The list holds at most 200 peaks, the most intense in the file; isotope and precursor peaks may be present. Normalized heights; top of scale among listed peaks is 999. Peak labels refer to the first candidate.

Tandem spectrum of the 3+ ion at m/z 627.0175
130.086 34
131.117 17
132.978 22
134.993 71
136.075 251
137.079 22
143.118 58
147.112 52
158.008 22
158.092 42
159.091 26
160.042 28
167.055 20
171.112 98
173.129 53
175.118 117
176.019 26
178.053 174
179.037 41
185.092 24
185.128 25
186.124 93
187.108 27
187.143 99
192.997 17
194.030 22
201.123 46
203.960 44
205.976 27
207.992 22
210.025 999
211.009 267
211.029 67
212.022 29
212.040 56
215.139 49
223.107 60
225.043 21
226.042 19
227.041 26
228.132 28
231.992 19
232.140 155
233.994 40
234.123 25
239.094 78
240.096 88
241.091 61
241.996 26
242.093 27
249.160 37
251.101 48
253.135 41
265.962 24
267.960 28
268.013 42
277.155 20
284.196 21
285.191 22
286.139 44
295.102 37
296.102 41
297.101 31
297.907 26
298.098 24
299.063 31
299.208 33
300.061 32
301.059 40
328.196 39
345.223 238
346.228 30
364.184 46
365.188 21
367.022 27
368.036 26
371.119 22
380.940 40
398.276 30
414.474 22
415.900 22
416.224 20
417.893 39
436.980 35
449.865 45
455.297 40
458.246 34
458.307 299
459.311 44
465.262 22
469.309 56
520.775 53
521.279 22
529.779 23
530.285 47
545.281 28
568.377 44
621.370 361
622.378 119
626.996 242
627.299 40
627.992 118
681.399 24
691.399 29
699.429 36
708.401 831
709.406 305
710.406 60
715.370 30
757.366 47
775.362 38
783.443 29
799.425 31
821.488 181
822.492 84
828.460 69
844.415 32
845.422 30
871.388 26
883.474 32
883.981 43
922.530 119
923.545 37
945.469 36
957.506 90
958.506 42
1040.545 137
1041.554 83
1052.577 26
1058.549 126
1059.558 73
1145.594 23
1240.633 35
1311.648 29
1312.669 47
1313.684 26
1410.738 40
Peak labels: 136.08 is imm Y, 137.08 is imm Y 13C, 143.12 is a2, 158.09 is y1-NH3, 171.11 is b2, 173.13 is LS-CO internal, 175.12 is y1, 186.12 is GK internal, 187.14 is TL-CO internal, 201.12 is LS internal, 215.14 is TL internal, 223.11 is SY-CO internal, 228.13 is GIG internal, 232.14 is y2, 249.16 is YL-CO internal, 251.10 is SY internal, 277.16 is YL internal, 284.20 is b3, 285.19 is GKV internal, 299.21 is IGK internal, 328.20 is y3-NH3, 345.22 is y3, 346.23 is y3 13C, 364.18 is LSY internal, 365.19 is LSY internal 13C, 398.28 is IGKV internal, 458.31 is y4, 459.31 is y4 13C, 469.31 is b5, 520.78 is b10-H2O 2+, 521.28 is b10-H2O 2+ 13C, 529.78 is b10 2+, 568.38 is b6, 621.37 is y5, 622.38 is y5 13C, 699.43 is b7, 708.40 is y6, 709.41 is y6 13C, 710.41 is y6 13C2, 821.49 is y7, 822.49 is y7 13C, 828.46 is b8, 883.47 is y16 2+, 883.98 is y16 2+ 13C, 922.53 is y8, 957.51 is b9, 958.51 is b9 13C, 1040.55 is b10-H2O, 1041.55 is b10-H2O 13C, 1058.55 is b10, 1059.56 is b10 13C, 1311.65 is y11, 1410.74 is y12
Match: LGIGKVMEETLSYLLGR (99%)
Elemental formula: C84H143N21O25S | Theoretical neutral mass: 1878.0285 Da | Precursor mass error: +1.2 ppm | Cleavages seen: 15 of 16 | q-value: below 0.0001 | From protein: Arginase-1 (ARG1, P05089) | Location: 206-222 | Order not fixed by the main ion series: G4-K5

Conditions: The sample was taken from Homo sapiens. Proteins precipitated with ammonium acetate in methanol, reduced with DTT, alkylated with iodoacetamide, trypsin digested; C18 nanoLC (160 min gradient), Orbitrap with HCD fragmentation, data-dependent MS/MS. Sample details: material: reconstructed human epidermis. The protease used was trypsin. The instrument in this experiment was Q Exactive HF.